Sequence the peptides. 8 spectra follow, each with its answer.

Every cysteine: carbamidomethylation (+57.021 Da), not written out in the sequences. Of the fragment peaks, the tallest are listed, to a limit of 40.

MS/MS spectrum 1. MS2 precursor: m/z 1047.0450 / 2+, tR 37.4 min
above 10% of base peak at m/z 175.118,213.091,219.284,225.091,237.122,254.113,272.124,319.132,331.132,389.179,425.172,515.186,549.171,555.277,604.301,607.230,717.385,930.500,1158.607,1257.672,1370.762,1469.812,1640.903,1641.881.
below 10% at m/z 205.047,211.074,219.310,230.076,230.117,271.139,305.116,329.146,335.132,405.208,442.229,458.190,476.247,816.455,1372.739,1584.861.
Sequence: STTYGNVLVLDNVIQATER (prob. 99%)
Bonds covered: 12 of 18
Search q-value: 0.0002
Source protein: Spermidine synthase SPE3 (SPE3, Q12074)
Taxon: Saccharomyces cerevisiae
Annotation: 175.118 y1+, 271.139 int GNV, 272.124 b3-H2O+, 329.146 int DNV, 335.132 int YGN, 405.208 y3+, 442.229 int VLDN, 476.247 y4+, 604.301 y5+, 607.230 b6-NH3+, 717.385 y6+, 816.455 y7+, 930.500 y8+, 1158.607 y10+, 1257.672 y11+, 1370.762 y12+, 1469.812 y13+, 1640.903 y15+

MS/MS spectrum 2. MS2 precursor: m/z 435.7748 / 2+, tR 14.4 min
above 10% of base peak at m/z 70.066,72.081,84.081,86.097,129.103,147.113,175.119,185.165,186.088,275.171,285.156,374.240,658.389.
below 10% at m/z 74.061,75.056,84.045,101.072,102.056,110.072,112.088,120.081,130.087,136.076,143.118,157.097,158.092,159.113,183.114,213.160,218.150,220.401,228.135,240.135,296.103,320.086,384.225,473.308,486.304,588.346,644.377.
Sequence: LVGQVVGAK (prob. 99%)
Bonds covered: 6 of 8
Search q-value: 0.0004
Source protein: Eukaryotic translation initiation factor 2 subunit gamma (GCD11, P32481)
Taxon: Saccharomyces cerevisiae
Annotation: 72.081 imm V, 84.045 imm Q-NH3, 84.081 imm K-NH3, 86.097 imm L/I, 101.072 imm Q, 129.103 y1-H2O+, 130.087 y1-NH3+, 147.113 y1+, 157.097 int VG, 158.092 int GQ-CO, 185.165 a2+, 186.088 int GQ, 213.160 b2+, 218.150 y2+, 228.135 int QV, 275.171 y3+, 285.156 int VGQ, 374.240 y4+, 384.225 int VGQV, 473.308 y5+, 658.389 y7+

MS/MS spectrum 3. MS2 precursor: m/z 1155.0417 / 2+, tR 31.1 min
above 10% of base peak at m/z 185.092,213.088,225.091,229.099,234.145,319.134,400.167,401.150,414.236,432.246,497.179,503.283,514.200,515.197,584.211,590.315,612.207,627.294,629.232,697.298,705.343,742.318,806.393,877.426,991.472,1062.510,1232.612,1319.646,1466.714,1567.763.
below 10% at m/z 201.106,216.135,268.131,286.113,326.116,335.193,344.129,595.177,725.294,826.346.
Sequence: DPMGNNITFSGLANATDSAPTSK (prob. 99%)
Bonds covered: 19 of 22
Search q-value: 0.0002
Source protein: ATP-dependent 6-phosphofructokinase subunit alpha (PFK1, P16861)
Taxon: Saccharomyces cerevisiae
Annotation: 185.092 a2+, 201.106 int PM-CO, 213.088 b2+, 216.135 y2-H2O+, 229.099 int PM, 234.145 y2+, 286.113 int GNN, 326.116 b3-H2O+, 335.193 y3+, 344.129 b3+, 400.167 int PMGN, 401.150 b4+, 414.236 y4-H2O+, 432.246 y4+, 497.179 b5-H2O+, 503.283 y5+, 515.197 b5+, 590.315 y6+, 612.207 b6-NH3+, 627.294 int PMGNNI, 629.232 b6+, 705.343 y7+, 725.294 b7-NH3+, 742.318 b7+, 806.393 y8+, 826.346 b8-NH3+, 877.426 y9+, 991.472 y10+, 1062.510 y11+, 1232.612 y13+, 1319.646 y14+, 1466.714 y15+, 1567.763 y16+

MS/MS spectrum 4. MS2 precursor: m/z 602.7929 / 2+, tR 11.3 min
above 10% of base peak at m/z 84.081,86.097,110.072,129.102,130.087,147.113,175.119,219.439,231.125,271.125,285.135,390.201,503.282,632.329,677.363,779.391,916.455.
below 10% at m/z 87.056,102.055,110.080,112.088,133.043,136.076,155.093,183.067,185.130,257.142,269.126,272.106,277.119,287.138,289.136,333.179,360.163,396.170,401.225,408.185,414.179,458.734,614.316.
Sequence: CKHFELGGEK (prob. 99%)
Bonds covered: 7 of 9
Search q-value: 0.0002
Source protein: Large ribosomal subunit protein eL42A (RPL42A, P0CX27)
Taxon: Saccharomyces cerevisiae
Annotation: 84.081 imm K-NH3, 86.097 imm L/I, 102.055 imm E, 110.072 imm H, 129.102 y1-H2O+, 130.087 y1-NH3+, 133.043 a1+, 147.113 y1+, 271.125 b2-H2O+, 272.106 b2-NH3+, 289.136 b2+, 333.179 y3+, 390.201 y4+, 396.170 int HFE-H2O, 408.185 b3-H2O+, 414.179 int HFE, 458.734 y8++, 503.282 y5+, 614.316 y6-H2O+, 632.329 y6+, 779.391 y7+, 916.455 y8+

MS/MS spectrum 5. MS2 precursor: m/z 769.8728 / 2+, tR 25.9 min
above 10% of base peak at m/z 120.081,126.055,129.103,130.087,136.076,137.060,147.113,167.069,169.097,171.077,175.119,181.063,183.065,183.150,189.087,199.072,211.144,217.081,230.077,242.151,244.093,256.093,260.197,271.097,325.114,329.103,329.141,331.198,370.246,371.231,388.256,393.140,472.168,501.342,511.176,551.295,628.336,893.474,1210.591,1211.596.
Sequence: ESGDTGVDNYLQIK (prob. 90%)
Bonds covered: 6 of 13
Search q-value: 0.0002
Source protein: Aldehyde dehydrogenase [NAD(P)+] 2 (ALD3, P54114)
Taxon: Saccharomyces cerevisiae
Annotation: 129.103 y1-H2O+, 130.087 y1-NH3+, 136.076 imm Y, 147.113 y1+, 189.087 a2+, 199.072 b2-H2O+, 217.081 b2+, 256.093 b3-H2O+, 260.197 y2+, 370.246 y3-H2O+, 371.231 y3-NH3+, 388.256 y3+, 393.140 int DNY, 472.168 b5-H2O+, 501.342 y4+, 893.474 y7+

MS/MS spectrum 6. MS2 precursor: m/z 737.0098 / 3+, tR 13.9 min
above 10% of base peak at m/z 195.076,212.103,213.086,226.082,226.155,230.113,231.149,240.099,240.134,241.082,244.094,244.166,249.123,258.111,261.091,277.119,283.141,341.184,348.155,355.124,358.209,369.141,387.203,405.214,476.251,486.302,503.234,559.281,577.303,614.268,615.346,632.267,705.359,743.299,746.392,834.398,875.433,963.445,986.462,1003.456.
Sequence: KFEATQEENEQEMEKNPK (prob. 99%)
Bonds covered: 12 of 17
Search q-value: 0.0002
Source protein: Tricalbin-3 (TCB3, Q03640)
Taxon: Saccharomyces cerevisiae
Annotation: 212.103 int NP, 226.082 int EN-H2O, 226.155 y2-H2O+, 230.113 b4-NH3++, 240.099 int QE-H2O, 244.094 int EN, 244.166 y2+, 249.123 int FE-CO, 258.111 int QE, 261.091 int EM, 277.119 int FE, 341.184 y3-NH3+, 348.155 int FEA, 358.209 y3+, 387.203 b3-H2O+, 405.214 b3+, 476.251 b4+, 486.302 y4+, 559.281 b5-H2O+, 577.303 b5+, 615.346 y5+, 705.359 b6+, 746.392 y6+, 834.398 b7+, 875.433 y7+, 963.445 b8+, 986.462 y8-NH3+

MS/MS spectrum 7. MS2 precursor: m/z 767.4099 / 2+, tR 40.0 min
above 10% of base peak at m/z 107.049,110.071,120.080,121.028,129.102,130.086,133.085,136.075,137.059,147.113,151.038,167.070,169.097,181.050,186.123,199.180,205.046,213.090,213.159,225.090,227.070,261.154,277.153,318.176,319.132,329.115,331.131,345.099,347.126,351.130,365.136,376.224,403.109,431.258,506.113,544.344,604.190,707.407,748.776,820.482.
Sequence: VGDDDLVIYLLGNK (prob. 99%)
Bonds covered: 7 of 13
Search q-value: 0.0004
Source protein: GTP-binding protein YPT52 (YPT52, P36018)
Taxon: Saccharomyces cerevisiae
Annotation: 129.102 a2+, 130.086 y1-NH3+, 136.075 imm Y, 147.113 y1+, 261.154 y2+, 318.176 y3+, 376.224 int VIY, 403.109 int GDDD, 431.258 y4+, 544.344 y5+, 707.407 y6+, 820.482 y7+

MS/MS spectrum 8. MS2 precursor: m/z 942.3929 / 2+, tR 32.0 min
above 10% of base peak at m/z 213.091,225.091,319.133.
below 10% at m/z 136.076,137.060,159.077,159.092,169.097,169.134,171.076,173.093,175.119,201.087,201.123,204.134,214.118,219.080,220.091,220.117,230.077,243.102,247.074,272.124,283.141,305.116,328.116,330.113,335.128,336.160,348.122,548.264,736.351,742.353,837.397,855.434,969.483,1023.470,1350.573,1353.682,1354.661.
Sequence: DMTWPDDWTSTTQDGK (prob. 90%)
Bonds covered: 8 of 15
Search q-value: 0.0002
Source protein: Methionine aminopeptidase 1 (MAP1, Q01662)
Taxon: Saccharomyces cerevisiae
Annotation: 159.092 imm W, 204.134 y2+, 219.080 a2+, 247.074 b2+, 330.113 b3-H2O+, 348.122 b3+, 548.264 y5+, 736.351 y7+, 837.397 y8+, 1023.470 y9+, 1350.573 y12+

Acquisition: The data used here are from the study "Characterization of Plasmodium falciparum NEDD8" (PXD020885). In terms of species, the sample is from Saccharomyces cerevisiae. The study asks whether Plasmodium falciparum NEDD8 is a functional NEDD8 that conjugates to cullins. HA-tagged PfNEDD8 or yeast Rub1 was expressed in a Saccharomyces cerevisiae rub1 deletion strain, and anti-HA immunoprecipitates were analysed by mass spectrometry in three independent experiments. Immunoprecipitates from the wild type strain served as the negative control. Experimental condition: strain: BY4741; material: anti-HA immunoprecipitate of cell lysate; genotype: rub1 deletion expressing HA-tagged P. falciparum NEDD8; treatment: anti-HA immunoprecipitation; medium: YPD; extract: in-gel tryptic digest. Digestion of the proteins employed trypsin. Run on Q Exactive HF, fragmented with HCD.